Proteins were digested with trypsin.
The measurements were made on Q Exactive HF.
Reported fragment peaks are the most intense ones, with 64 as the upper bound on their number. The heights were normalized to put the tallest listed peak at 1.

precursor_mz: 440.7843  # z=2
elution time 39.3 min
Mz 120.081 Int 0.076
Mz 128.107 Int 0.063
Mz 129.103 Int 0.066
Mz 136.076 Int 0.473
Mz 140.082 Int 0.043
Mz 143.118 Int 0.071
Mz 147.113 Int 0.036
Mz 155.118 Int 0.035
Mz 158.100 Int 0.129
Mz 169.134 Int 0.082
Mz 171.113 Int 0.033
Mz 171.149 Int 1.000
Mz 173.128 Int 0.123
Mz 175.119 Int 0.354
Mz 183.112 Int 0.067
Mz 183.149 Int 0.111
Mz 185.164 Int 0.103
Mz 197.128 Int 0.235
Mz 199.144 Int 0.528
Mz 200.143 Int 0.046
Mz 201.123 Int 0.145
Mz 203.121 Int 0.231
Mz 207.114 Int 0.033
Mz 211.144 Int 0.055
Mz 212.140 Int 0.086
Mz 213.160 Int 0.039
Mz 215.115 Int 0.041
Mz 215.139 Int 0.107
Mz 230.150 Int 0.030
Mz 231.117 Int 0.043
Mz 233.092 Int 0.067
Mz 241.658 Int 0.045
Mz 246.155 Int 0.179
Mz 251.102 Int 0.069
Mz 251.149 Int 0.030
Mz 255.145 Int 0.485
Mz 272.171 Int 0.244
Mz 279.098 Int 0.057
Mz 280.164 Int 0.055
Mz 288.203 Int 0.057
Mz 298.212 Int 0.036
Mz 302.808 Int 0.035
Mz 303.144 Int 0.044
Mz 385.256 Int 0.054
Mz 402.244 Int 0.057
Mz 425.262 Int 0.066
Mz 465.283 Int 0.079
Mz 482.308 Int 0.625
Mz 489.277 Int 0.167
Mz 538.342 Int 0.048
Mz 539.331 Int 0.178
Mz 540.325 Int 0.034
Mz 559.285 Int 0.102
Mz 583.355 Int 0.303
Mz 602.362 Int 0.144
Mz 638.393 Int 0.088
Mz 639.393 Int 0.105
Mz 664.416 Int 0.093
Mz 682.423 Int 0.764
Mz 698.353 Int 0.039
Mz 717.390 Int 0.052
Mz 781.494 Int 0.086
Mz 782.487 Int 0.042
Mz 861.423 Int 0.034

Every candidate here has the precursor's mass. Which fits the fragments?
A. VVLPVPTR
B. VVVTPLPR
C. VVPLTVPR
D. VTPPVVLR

Answer: B

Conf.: almost certain
Fragment assignments:
171.149: a2
682.423: y6
482.308: y4
199.144: b2
255.145: y2-17
175.119: y1
583.355: y5
272.171: y2
201.123: VT internal
173.128: VT-28 internal
183.149: PL-28 internal
664.416: y6-18
781.494: y7
465.283: y4-17
183.112: VT-18 internal
211.144: PL internal
385.256: y3
241.658: y4^2+
298.212: b3